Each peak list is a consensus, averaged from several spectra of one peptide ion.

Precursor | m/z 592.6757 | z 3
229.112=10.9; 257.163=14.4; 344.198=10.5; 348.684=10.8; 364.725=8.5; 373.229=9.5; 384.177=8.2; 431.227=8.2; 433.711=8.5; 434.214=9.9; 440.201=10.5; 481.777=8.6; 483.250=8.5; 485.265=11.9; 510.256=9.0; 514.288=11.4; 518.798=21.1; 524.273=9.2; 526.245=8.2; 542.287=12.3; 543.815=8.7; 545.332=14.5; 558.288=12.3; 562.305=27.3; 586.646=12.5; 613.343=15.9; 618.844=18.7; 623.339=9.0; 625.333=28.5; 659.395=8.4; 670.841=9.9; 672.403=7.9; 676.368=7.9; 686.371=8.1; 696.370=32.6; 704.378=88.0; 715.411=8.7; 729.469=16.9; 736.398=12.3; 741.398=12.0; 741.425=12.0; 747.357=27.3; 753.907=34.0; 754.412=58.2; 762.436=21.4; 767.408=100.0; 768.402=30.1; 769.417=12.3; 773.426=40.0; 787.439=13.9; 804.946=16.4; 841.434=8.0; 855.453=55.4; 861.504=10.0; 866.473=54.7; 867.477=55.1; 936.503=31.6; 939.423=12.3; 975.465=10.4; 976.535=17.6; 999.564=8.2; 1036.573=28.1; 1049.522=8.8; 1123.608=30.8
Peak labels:
- y7, 767.408
- y15++, 704.378
- y16++ 13C, 754.412
- y8 13C, 867.477
- y8, 866.473
- y16++, 753.907
- y6, 696.370
- y11, 1123.608
- y7 13C, 768.402
- y5, 625.333
- y10, 1036.573
- y11++, 562.305
- y10++, 518.798
- y12++, 618.844
- y7 13C2, 769.417
- y6++, 348.684
Candidate: VAVVGGGLSGLVAAHELAR
Chance of being right: 0.99
Not ruled out: nothing close
Monoisotopic mass: 1775.0054 Da | Share of listed intensity explained: 50% | Backbone bonds with an ion: 9 of 18 | Stretches of unproven order: V1-V3, G10-L11, H15-R19

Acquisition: This one is from Zea mays. The experiment used CID for fragmentation.